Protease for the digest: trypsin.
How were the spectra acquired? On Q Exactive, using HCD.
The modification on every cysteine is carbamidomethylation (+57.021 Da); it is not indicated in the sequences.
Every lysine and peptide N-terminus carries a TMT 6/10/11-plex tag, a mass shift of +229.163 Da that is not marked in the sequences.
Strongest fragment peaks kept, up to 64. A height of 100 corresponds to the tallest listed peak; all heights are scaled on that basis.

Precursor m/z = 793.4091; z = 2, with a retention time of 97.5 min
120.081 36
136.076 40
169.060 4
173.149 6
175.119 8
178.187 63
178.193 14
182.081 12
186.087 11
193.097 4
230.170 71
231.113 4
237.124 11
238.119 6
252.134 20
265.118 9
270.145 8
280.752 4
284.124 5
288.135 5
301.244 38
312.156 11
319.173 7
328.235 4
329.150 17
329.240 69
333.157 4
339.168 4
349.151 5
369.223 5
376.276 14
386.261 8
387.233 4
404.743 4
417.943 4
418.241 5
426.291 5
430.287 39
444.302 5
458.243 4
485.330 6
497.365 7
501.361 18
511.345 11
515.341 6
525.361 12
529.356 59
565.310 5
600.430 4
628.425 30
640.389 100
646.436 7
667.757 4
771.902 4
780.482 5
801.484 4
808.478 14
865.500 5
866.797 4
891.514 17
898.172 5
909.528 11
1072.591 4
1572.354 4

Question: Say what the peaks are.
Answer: Imm-F at 120.081, Imm-Y at 136.076, y1 at 182.081, int(GQ) at 186.087, tag ion at 230.170, int(TY-CO) at 237.124, int(PAT-H2O) at 252.134, int(TY) at 265.118, int(PAT) at 270.145, int(DPA) at 284.124, a1 at 301.244, int(PVD) at 312.156, y2 at 329.150, b1 at 329.240, int(GQF) at 333.157, int(YGQ) at 349.151, b2 at 426.291, a3 at 497.365, b3 at 525.361, b4 at 640.389, a6 at 780.482, b6 at 808.478, b7-H2O at 891.514, b7 at 909.528, b8 at 1072.591

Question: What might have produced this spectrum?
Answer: VPVDPATYGQFY
Assignment confidence: firm, 99%

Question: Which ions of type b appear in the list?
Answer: b1, b2, b3, b4, b6, b7 and b8.

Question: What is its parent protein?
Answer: Gelsolin (GSN, P06396), residues 458 to 469 (shared; other genes: 1).

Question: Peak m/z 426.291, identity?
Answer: The peak at m/z 426.291 is b2: the first 2 residues (VP), charge 1+.